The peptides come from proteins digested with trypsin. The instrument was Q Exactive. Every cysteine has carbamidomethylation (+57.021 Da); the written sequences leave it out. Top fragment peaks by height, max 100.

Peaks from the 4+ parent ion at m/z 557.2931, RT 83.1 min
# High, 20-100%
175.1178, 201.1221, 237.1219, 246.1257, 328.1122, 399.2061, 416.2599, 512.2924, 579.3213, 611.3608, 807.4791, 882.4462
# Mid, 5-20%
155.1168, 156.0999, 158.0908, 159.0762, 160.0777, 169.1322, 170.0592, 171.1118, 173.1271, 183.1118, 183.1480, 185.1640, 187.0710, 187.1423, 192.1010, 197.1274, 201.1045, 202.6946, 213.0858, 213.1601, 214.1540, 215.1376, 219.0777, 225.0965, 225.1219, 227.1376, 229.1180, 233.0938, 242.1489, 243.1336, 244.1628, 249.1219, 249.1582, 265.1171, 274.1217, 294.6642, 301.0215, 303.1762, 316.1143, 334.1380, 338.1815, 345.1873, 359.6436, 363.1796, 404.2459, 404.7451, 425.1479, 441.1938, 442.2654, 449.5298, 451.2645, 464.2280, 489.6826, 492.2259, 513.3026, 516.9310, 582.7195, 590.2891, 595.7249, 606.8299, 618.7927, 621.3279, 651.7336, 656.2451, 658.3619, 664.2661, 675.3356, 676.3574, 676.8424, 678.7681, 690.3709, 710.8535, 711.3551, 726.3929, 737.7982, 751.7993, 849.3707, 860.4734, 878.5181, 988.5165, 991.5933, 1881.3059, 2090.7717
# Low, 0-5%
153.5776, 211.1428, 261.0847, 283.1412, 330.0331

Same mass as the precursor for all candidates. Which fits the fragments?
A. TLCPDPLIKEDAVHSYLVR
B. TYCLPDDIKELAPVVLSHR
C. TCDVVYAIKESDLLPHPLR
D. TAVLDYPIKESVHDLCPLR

B
Count of matched b and y ions: 2 for A, 10 for B, 2 for C and 2 for D.

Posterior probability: 0.99
Fragment annotation:
- a2, 237.1219
- y1, 175.1178
- y5, 611.3608
- y4, 512.2924
- y7, 807.4791
- internal-PDD, 328.1122
- y3, 399.2061
- b2, 265.1171
- y1-17, 158.0908
- internal-LSH, 338.1815
- y7(2+) 13C, 404.7451
- y8, 878.5181
- y7(2+), 404.2459
- b3, 425.1479
- internal-LPDD, 441.1938
- y9, 991.5933
- internal-KELA, 442.2654